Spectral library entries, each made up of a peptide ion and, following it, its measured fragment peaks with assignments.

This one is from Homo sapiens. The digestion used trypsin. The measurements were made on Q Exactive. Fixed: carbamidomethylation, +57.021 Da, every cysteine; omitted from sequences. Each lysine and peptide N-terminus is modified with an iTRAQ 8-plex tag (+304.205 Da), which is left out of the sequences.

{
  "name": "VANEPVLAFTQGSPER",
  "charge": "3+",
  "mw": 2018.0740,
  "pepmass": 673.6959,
  "mz_values": [101.071,102.055,110.072,112.087,129.103,136.076,139.087,140.032,141.093,141.103,143.101,143.109,145.100,145.110,147.109,149.116,155.081,156.077,158.093,159.104,160.088,161.111,162.095,163.098,163.111,169.134,175.119,186.088,188.110,197.129,199.109,201.183,203.184,205.190,219.193,221.194,223.202,227.103,227.138,246.156,253.080,255.086,255.148,257.093,259.093,272.172,304.229,305.210,316.115,322.190,359.704,360.201,376.248,376.288,384.187,401.216,404.279,408.231,418.294,420.238,433.264,434.254,451.315,466.277,475.316,488.250,489.336,517.367,522.354,545.268,564.405,578.325,589.363,643.357,656.301,690.406,718.403,774.372,775.390,788.449,790.417,815.451,831.421,859.481,886.529,914.523,921.440,943.520,944.507,972.564,992.478,1027.598,1040.613,1042.593,1043.597,1105.569,1129.619,1201.708,1204.688,1205.694],
  "intensity_values": [160,209,280,93,102,350,151,95,360,193,333,187,534,179,306,110,86,145,145,148,280,141,353,371,257,319,823,89,99,216,107,999,404,184,573,251,115,174,90,269,116,391,101,300,533,108,132,491,120,107,195,181,366,115,228,202,995,124,396,122,86,96,612,144,408,156,102,101,90,440,91,104,336,87,112,142,977,283,114,160,98,115,86,236,104,516,299,148,117,223,262,110,111,247,669,131,94,88,92,143],
  "ion": ["Imm-Q","Imm-E","","Imm-R-NH3","","","","","","","","","","","","","","","y_1-NH3+","","","","","","","","y_1+","","","","","","","","","","","","","","","","","","","","","cleaved tag","","","","","","a_1+","y_3-NH3+","y_3+","b_1+","","","","","","","","b_2+","y_4+","","","","y_5+","","","b_3+","","y_6-NH3+","a_4+","b_4+","y_7+","","","","b_5+","","","a_6+","b_6+","y_8+","","","","y_9+","b_7+","","","","y_10+","","","",""]
}
P(correct): 99%

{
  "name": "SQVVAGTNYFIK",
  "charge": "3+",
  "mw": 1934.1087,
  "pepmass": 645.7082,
  "mz_values": [102.055,110.072,129.103,136.076,139.087,141.066,141.093,141.103,143.101,143.109,145.100,145.110,147.109,149.116,153.109,158.092,159.092,159.104,161.111,163.111,169.133,175.119,183.149,197.128,201.183,203.184,205.190,211.144,212.103,215.121,216.098,219.193,221.194,223.201,233.131,233.165,250.119,251.649,255.108,257.161,274.687,283.146,304.228,305.209,310.187,310.219,314.683,325.187,334.140,359.723,374.232,376.245,392.243,404.277,418.297,420.229,450.313,451.316,461.303,470.262,475.315,484.259,502.291,519.299,520.301,532.787,547.366,548.368,564.400,568.323,581.818,582.320,591.377,612.829,618.372,619.370,624.864,638.344,638.862,651.382,662.412,695.405,701.412,711.470,718.438,736.923,766.409,789.475,801.447,810.450,830.452,846.488,913.479,916.500,929.533,967.511,984.514,987.535,1061.588,1146.621],
  "intensity_values": [86,233,52,569,94,41,152,76,161,112,268,127,178,67,65,58,67,54,68,92,109,275,272,158,750,279,141,151,59,86,57,504,161,87,66,48,58,56,54,45,311,58,57,231,60,87,116,175,52,117,72,184,80,328,51,46,69,999,51,63,215,369,90,45,423,121,44,636,366,275,42,476,128,69,51,622,70,161,425,238,65,159,87,164,375,238,42,202,67,73,164,92,81,49,47,195,256,171,73,48],
  "ion": ["","","","Imm-Y","","","","","","","","","","","","","","","","","","","","","","","","","","","","","","","","","","","","","","","","cleaved tag","","","","","","","","","b_1+","","","","","y_1+","","","","","b_2-H2O+","","b_2+","","","","y_2+","","","","a_3+","","","b_3+","","","","","","","b_4-NH3+","y_3+","b_4+","","","b_5+","","","","b_6+","","","b_7-H2O+","","","","b_8+",""]
}
P(correct): 99%

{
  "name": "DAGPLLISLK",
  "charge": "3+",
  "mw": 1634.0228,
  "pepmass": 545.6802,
  "mz_values": [101.071,102.056,103.055,104.053,110.072,129.103,130.065,130.087,136.076,139.087,141.093,141.103,143.100,143.110,145.100,145.110,147.109,149.116,153.109,156.077,157.098,158.093,159.092,159.104,161.111,162.095,163.111,165.118,173.128,175.119,183.113,183.150,188.111,199.180,201.124,201.183,203.184,205.190,215.121,217.138,219.193,221.194,223.201,233.132,233.164,302.154,303.145,304.224,305.209,323.177,362.232,379.721,404.280,418.294,420.237,433.264,436.249,440.277,450.316,451.315,468.273,475.317,477.258,491.272,508.339,530.286,538.347,547.303,548.295,560.295,564.398,571.318,576.329,578.305,599.312,626.357,627.366,645.350,651.432,654.350,675.397,680.381,681.352,697.380,707.358,712.399,725.375,730.438,750.443,757.423,758.431,764.519,784.405,786.399,843.537,844.437,871.522,872.431,944.511,985.526],
  "intensity_values": [61,55,95,119,613,67,66,56,211,80,212,80,235,54,235,148,227,82,144,58,44,39,219,48,53,37,91,44,138,112,41,53,41,97,84,762,337,168,70,45,482,225,109,66,51,53,91,41,240,212,61,41,46,125,254,72,115,79,56,999,264,93,234,130,39,53,442,49,816,95,202,43,39,247,141,47,64,80,535,113,47,45,52,127,76,146,440,283,66,46,725,108,82,91,66,115,236,293,37,59],
  "ion": ["","","","","","","","","","","","","","","","","","","","","","","","","","","","","","","","","","","","","","","","","","","","","","","","","cleaved tag","","","","","","b_1+","","","","","y_1+","","","","b_2+","","b_3-H2O+","","","b_3+","","y_2+","","","","","","","b_4+","y_3+","","","","","","","","","a_5+","","","b_5+","y_4+","","","","","b_6+","","",""]
}
P(correct): 99%